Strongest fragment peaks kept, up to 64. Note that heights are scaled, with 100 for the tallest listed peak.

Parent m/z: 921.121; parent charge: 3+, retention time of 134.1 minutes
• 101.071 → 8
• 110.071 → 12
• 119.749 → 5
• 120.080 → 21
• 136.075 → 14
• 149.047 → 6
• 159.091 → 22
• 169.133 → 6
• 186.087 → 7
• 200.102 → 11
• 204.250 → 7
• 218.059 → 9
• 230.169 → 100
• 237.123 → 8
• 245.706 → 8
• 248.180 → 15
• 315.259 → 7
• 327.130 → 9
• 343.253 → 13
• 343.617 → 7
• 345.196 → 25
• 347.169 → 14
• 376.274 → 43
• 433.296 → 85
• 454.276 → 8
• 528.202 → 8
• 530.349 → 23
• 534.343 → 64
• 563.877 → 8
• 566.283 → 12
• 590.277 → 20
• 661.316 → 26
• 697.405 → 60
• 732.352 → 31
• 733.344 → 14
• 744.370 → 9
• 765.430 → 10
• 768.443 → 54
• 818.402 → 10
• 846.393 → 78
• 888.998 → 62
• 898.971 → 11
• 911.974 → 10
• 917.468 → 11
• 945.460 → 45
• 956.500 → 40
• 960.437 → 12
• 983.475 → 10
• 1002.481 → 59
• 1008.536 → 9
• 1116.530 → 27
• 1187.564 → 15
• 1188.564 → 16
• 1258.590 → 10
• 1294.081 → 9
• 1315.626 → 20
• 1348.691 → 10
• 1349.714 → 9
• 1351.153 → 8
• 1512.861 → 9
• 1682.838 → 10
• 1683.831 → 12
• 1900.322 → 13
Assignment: QAFTDVATGSLGQGLGAAC(+57.02)GMAYTGK(+229.16) (prob. 99%)
Modifications: carbamidomethylation on C19 and a TMT 6/10/11-plex tag on K26 | Molecular formula: C115[13C]4H190N31[15N]O39S2 | Calculated mass: 2760.3414 Da | Protein match: Transketolase (TKT, A0ABI7YVR3) | Position in protein: 115-140 | Precursor neutral mass: 2760.341 Da
Ions assigned: 376.274 -> y1 | 433.296 -> y2 | 534.343 -> y3 | 697.405 -> y4 | 768.443 -> y5 | 956.500 -> y7 | 1116.530 -> y8 | 1187.564 -> y9 | 1258.590 -> y10 | 1315.626 -> y11 | 200.102 -> b2 | 347.169 -> b3 | 733.344 -> b7 | 960.437 -> b10-H2O | 101.071 -> a1 | 120.080 -> imm(F) | 136.075 -> imm(Y) | 230.169 -> tag ion | 1188.564 -> y9 13C

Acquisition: Sample organism: Felis catus. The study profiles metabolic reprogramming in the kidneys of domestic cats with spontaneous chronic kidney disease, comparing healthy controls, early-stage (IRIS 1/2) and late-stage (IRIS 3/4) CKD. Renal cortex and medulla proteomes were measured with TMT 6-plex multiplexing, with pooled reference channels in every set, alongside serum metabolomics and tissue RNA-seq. The sample: material: kidney cortex. Digestion protease: trypsin. Instrument: Orbitrap Fusion Lumos.